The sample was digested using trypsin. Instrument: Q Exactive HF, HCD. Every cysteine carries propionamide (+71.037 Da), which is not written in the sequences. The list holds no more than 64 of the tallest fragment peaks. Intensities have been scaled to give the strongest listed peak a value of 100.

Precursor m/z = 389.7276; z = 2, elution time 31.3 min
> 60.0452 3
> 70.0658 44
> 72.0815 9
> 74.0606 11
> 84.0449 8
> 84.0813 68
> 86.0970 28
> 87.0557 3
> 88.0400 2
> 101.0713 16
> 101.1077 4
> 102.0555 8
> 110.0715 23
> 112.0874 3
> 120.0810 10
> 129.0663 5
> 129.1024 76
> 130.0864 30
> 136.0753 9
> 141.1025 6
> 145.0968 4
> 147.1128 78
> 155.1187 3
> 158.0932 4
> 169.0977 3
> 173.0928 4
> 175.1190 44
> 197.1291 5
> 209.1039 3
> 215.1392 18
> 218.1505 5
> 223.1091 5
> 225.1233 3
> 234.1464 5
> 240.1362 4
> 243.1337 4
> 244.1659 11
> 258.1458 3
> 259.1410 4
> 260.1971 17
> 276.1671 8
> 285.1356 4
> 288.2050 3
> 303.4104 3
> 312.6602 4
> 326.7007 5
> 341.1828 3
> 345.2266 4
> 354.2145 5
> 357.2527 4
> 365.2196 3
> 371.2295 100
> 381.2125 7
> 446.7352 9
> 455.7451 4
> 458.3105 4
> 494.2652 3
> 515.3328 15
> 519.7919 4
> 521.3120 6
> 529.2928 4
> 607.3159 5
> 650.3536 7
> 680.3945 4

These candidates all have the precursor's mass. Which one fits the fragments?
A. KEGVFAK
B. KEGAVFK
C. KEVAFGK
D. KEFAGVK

A.

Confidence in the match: highly likely, 95%
Fragment annotation:
  72.0815 V immonium
  84.0449 E-H2O immonium
  84.0813 K-NH3 immonium
  101.1077 a1
  102.0555 E immonium
  120.0810 F immonium
  129.1024 y1-H2O
  130.0864 y1-NH3
  147.1128 y1
  218.1505 y2
  240.1362 b2-H2O
  258.1458 b2
  365.2196 y3
  381.2125 precursor-NH3++
  521.3120 y5
  650.3536 y6